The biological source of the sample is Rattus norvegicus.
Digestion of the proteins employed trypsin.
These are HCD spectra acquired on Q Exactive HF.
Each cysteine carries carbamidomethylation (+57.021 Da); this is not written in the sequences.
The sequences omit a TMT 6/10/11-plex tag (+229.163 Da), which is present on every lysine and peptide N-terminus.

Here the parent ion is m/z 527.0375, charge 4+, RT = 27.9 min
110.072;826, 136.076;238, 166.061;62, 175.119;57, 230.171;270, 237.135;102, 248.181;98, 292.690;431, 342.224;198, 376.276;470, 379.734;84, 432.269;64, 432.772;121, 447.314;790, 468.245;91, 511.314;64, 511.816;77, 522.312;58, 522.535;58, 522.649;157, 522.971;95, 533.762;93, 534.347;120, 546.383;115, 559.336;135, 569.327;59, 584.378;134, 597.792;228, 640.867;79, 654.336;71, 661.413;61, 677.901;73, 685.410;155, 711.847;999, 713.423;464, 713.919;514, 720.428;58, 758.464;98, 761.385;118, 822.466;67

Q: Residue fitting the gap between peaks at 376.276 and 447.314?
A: That is a gap of 71.038, so it matches alanine (A) (residue mass 71.037).

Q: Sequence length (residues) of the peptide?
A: The peptide has 13 residues.

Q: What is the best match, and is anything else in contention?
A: RQEYEMQLDVHAK
Posterior probability: 99%
Next best: -

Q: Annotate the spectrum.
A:
- immonium H, 110.072
- immonium Y, 136.076
- whole tag, 230.171
- internal VH, 237.135
- y3++, 292.690
- y4++, 342.224
- y1, 376.276
- y2, 447.314
- b5++, 468.245
- precursor-H2O++++, 522.535
- b6++, 533.762
- y3, 584.378
- b7++, 597.792
- b8++, 654.336
- b9++, 711.847
- b10++, 761.385

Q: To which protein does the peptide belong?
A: Alpha-2-macroglobulin (A2m, P06238), residues 316 to 328 (not unique: other genes encoding it, 1).

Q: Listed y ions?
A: y1, y2, y3 and y4.

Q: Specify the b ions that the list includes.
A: b5, b6, b7, b8, b9 and b10.